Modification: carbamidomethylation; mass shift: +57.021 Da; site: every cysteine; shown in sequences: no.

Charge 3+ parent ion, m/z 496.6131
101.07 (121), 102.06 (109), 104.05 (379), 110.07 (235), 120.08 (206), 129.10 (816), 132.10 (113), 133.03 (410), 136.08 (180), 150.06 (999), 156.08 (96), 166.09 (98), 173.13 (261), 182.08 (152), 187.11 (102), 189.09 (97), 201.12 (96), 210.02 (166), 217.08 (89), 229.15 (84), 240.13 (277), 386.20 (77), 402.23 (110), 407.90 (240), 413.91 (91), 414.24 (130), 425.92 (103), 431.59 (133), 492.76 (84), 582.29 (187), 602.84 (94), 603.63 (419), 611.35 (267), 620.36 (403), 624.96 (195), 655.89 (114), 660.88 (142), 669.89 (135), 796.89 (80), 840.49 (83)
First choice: EKQLKKLQQDVM
Conf.: 85%
PTMs: none
Monoisotopic mass: 1486.8177 Da
Precursor mass error: -0.2 ppm
Explained intensity: 36%
Cleavages seen: 3 of 11
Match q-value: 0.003
Organism: Homo sapiens
Neutral mass: 1486.817 Da
Peptide ends: one end was not made by the enzyme
Fragment ions:
101.07 121 imm. Q
102.06 109 a1
104.05 379 imm. M
110.07 235 ?
120.08 206 ?
129.10 816 ?
132.10 113 ?
133.03 410 ?
136.08 180 ?
150.06 999 y1
156.08 96 ?
166.09 98 ?
173.13 261 ?
182.08 152 ?
187.11 102 ?
189.09 97 ?
201.12 96 ?
210.02 166 ?
217.08 89 ?
229.15 84 ?
240.13 277 b2-H2O
386.20 77 b3
402.23 110 ?
407.90 240 ?
413.91 91 ?
414.24 130 ?
425.92 103 ?
431.59 133 ?
492.76 84 ?
582.29 187 ?
602.84 94 ?
603.63 419 ?
611.35 267 b10-H2O²⁺
620.36 403 b10²⁺
624.96 195 ?
655.89 114 ?
660.88 142 b11-H2O²⁺
669.89 135 b11²⁺
796.89 80 ?
840.49 83 ?

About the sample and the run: This sample is of Homo sapiens origin. Experimental condition: material: prefrontal cortex, sarkosyl-insoluble filament extract; clinical group: FTLD-TDP type C; extract: sarkosyl-insoluble, chymotrypsin digest; fraction: 2. Protein cleavage by chymotrypsin. Note that the data were acquired on Q Exactive Plus with HCD fragmentation.